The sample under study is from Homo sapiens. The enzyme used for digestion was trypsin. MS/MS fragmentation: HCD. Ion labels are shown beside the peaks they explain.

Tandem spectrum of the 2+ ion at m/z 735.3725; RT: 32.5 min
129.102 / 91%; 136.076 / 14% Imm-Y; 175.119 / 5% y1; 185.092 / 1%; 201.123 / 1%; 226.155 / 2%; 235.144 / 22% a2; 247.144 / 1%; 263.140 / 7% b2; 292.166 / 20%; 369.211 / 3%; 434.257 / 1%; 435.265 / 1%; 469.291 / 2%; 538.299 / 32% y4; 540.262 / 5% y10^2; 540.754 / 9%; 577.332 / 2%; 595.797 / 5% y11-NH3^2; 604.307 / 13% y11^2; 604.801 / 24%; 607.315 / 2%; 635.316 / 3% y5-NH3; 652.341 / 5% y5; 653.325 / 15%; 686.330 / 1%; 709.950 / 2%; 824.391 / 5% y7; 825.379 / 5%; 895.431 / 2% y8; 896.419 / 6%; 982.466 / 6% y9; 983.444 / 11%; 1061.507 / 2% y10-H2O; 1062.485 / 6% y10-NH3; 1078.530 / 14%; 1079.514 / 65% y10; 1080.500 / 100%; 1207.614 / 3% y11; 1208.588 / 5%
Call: VYKPSAGN[Deamidated]NSLYR, probability 70%; else VYKPSAGNN[Deamidated]SLYR, probability 30%
Observed mass: 1468.730 Da